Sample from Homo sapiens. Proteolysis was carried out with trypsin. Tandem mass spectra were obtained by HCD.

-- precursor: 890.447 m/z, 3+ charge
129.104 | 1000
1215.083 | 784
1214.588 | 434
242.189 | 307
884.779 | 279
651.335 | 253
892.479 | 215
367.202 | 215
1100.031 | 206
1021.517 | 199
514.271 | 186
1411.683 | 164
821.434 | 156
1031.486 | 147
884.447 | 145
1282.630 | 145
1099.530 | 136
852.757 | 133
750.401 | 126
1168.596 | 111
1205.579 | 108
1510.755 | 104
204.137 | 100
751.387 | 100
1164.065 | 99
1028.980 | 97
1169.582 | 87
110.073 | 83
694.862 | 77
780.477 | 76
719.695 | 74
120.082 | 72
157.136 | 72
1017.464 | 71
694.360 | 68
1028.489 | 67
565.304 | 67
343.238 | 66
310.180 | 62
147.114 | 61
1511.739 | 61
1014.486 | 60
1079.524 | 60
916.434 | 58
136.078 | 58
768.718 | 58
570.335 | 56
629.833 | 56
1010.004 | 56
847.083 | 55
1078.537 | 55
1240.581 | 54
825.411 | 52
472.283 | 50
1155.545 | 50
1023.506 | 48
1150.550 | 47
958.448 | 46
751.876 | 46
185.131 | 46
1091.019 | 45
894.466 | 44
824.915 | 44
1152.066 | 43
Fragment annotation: y1 +K (147.11); y2 +G (204.14); y3 +Y (367.20); y4 +F (514.27); y5 +H (651.34); y6 +V (750.40); y7 +A (821.43); y8 +A (892.48); y9 +E (1021.52); y10 +F (1168.60); y11 +N (1282.63); y12 +E (1411.68); y13 +V (1510.76); y19^2+ (1099.53); y20^2+ +E (1164.07); y21^2+ +T (1214.59); y22^3+ +K (852.76); b2 +LK (242.19); b3 +T (343.24); b4 +E (472.28); b9 (1031.49); b11^2+ +KV (629.83); b12^2+ +E (694.36); b13^2+ +N (751.39); b14^2+ +F (824.92); b18^2+ (1010.00); b19^2+ +H (1078.54); b20^2+ +F (1152.07); y1-H2O (129.10); y19-NH3^2+ (1091.02); y20-NH3^2+ (1155.55); y21-H2O^2+ (1205.58); b9-NH3 (1014.49); b16-NH3^2+ (916.43); p-H2O^3+ (884.45); p-NH3^3+ (884.78); imm(H) (110.07); imm(F) (120.08); imm(Y) (136.08); b12^2+ M+1 (694.86); b14^2+ M+1 (825.41); y19^2+ M+1 (1100.03); y21^2+ M+1 (1215.08)
Sequences that fit: {"LKTEGNEQMKVENFEAAVHFYGK": "99%"}
Modified residues: none
Theoretical neutral mass: 2668.2955 Da
Share of listed intensity explained: 84%
Bond coverage: 18 of 22
Protein match: Small glutamine-rich tetratricopeptide repeat-containing protein alpha (SGTA, O43765)
Position in protein: 94-116
Organism: Homo sapiens
Observed mass: 2668.319 Da
Order taken from the database: G5-M9